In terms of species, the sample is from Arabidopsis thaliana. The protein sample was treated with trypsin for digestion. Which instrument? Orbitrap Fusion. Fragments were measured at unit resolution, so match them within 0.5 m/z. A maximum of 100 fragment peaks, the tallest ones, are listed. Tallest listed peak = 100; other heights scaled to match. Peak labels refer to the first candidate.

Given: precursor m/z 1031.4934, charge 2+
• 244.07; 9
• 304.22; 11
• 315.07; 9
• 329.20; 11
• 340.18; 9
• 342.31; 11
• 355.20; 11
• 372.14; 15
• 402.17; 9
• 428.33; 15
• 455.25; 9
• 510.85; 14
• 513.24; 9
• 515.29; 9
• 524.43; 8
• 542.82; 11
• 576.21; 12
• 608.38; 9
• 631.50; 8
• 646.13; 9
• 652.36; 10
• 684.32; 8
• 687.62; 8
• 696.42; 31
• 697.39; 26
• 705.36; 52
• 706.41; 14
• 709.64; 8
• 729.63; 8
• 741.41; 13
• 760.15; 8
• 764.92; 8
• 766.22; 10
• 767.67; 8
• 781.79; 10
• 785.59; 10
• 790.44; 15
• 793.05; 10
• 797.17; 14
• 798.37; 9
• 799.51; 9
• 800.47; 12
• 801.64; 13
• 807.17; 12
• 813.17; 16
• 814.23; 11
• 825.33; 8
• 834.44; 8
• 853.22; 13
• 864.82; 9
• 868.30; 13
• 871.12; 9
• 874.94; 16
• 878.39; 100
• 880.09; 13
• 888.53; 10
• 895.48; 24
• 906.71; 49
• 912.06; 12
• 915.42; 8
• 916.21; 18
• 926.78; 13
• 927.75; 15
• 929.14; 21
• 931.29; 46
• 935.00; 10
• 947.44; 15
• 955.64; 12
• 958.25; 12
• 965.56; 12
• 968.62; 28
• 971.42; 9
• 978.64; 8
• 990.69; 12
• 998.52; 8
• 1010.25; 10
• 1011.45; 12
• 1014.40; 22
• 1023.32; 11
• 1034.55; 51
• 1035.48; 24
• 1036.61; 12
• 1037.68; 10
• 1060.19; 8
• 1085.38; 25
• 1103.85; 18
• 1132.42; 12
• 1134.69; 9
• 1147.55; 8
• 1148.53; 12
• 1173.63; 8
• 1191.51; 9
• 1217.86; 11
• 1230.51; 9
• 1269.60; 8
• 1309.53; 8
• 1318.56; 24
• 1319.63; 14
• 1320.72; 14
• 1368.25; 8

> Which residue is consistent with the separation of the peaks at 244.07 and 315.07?
Peak-to-peak difference 71.00; matches alanine (A), residue mass 71.04.

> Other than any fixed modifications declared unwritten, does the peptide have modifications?
No, there is none to report.

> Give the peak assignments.
  608.38 y6+
  705.36 y7+
  947.44 y9+
  1034.55 y10+
  1147.55 y11+
  631.50 y12++
  1318.56 y13+
  244.07 b3+
  315.07 b4+
  428.33 b5+
  915.42 b10+
  402.17 y4-H2O+
  1011.45 b11-NH3+
  515.29 a6+
  706.41 y7+ iso1
  1035.48 y10+ iso1
  1319.63 y13+ iso1

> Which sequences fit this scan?
VSGALDNSGNISNQPTSSSAR
Posterior probability: 99%

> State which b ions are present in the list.
b3, b4, b5 and b10.

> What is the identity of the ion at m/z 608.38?
The ion y6+ gives the peak at m/z 608.38; it corresponds to the last 6 residues (TSSSAR), charge 1+.

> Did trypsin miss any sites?
No.